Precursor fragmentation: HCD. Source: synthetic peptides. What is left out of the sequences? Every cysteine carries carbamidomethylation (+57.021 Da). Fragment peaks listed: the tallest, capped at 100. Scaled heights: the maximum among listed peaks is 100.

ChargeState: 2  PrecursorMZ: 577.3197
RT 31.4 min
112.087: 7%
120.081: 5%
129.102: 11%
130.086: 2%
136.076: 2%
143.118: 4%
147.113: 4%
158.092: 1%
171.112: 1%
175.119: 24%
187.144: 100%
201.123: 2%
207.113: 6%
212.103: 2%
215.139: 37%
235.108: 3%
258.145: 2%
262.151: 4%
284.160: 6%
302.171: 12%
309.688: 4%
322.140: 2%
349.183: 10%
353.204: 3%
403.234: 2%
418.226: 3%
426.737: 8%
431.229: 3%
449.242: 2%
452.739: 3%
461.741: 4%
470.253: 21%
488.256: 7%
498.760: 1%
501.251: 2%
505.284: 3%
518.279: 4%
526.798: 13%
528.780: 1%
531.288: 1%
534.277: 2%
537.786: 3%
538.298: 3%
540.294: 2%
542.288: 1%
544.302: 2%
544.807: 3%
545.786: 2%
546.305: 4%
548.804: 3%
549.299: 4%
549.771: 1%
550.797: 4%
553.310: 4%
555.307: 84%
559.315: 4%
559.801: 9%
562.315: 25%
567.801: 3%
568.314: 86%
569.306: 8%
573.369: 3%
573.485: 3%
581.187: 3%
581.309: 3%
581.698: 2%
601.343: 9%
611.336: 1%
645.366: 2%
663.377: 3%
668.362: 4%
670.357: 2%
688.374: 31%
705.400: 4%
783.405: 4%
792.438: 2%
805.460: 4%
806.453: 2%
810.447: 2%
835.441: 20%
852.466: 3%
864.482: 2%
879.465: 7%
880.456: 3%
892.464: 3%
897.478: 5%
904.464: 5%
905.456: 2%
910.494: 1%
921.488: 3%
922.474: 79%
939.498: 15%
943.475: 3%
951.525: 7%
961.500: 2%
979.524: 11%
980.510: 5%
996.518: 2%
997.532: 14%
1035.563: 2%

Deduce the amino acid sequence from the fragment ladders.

The 2+ precursor ion, m/z 577.3197, has neutral mass 1152.625 Da.

For the y series, read from the C-terminus and start from water plus a proton (19.018):
y1 175.119: +156.101 = R
y2 262.151: +87.032 = S
y3 349.183: +87.032 = S
y4 505.284: +156.101 = R
y6 705.400: +200.116 = a gap that fits L/I + S, or T + V (order open)
y7 852.466: +147.066 = F
y8 939.498: +87.032 = S
MH+ - last y ion: 214.13 = a gap that fits L/I + T (order open)

Stepping through the b ions from the N-terminus, beginning from a proton (1.007):
b2 215.139: +214.132 = a gap that fits L/I + T (order open)
b3 302.171: +87.032 = S
b4 449.242: +147.071 = F
b? 805.460: +356.218 = a gap that this step does not resolve
b? 979.524: +174.064 = maybe S + S
Last b ion to MH+ minus water: 156.10 = R

Putting the steps together: (214.132 Da)SF(200.116 Da)RSSR. This is not a full sequence.

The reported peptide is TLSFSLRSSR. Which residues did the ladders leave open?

TL weighs 214.132, for the gap of 214.132.
SL weighs 200.116, for the gap of 200.116.
The peptide's calculated mass is 1152.625 Da.

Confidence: very high, 99%
Annotation:
m/z 112.09: immonium R-NH3
m/z 120.08: immonium F
m/z 158.09: y1-NH3+
m/z 175.12: y1+
m/z 187.14: a2+
m/z 201.12: internal-LS
m/z 207.11: internal-SF-CO
m/z 215.14: b2+
m/z 235.11: internal-SF
m/z 262.15: y2+
m/z 284.16: b3-H2O+
m/z 302.17: b3+
m/z 309.69: y5++
m/z 322.14: internal-SFS
m/z 349.18: y3+
m/z 353.20: y6++
m/z 403.23: b7++
m/z 418.23: y7-NH3++
m/z 426.74: y7++
m/z 431.23: b4-H2O+
m/z 449.24: b4+
m/z 461.74: y8-NH3++
m/z 470.25: y8++
m/z 488.26: y4-NH3+
m/z 505.28: y4+
m/z 518.28: y9-NH3++
m/z 526.80: y9++
m/z 568.31: p-H2O++
m/z 601.34: y5-NH3+
m/z 688.37: y6-NH3+
m/z 705.40: y6+
m/z 805.46: b7+
m/z 835.44: y7-NH3+
m/z 852.47: y7+
m/z 921.49: y8-H2O+
m/z 922.47: y8-NH3+
m/z 939.50: y8+
m/z 951.53: a9+
m/z 961.50: b9-H2O+
m/z 979.52: b9+
m/z 1035.56: y9-NH3+